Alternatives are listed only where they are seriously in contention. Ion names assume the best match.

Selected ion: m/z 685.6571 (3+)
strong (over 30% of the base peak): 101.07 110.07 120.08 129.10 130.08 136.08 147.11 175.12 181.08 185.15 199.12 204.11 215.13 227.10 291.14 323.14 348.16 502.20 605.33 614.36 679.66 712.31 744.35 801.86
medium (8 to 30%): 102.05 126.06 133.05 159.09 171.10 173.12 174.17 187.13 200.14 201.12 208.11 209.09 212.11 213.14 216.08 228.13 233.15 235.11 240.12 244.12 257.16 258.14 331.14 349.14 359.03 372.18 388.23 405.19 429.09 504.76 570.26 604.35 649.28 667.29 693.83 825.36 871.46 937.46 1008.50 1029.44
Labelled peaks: 614.36 = y5, 871.46 = y7 +EQ, 1008.50 = y8 +H, 504.76 = y8²⁺, 693.83 = y11²⁺ +C[+57.0215]AF, 744.35 = y12²⁺ +T, 801.86 = y13²⁺ +D, 257.16 = y2-H2O, 258.14 = y2-NH3, 208.11 = b2-H2O, 209.09 = b2-NH3, 323.14 = b3-NH3, 1029.44 = b9-H2O, 712.31 = b12-H2O²⁺, 825.36 = b14-H2O²⁺, 101.07 = a1, 679.66 = parent-H2O³⁺, 110.07 = imm H, 120.08 = imm F
Assignment: QPNLDTC[+57.0215]AFHEQPELQK - 90%
Modifications: carbamidomethylation on C7
Elemental formula: C88H135N25O30S
Explained intensity: 37%
Cleavages seen: 6 of 16
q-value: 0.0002
Observed mass: 2053.949 Da
Specificity: one end was not made by the enzyme

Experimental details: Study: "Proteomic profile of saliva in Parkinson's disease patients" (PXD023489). The biological material was derived from Homo sapiens. Cleavage enzyme: trypsin. Note that the instrument was Q Exactive.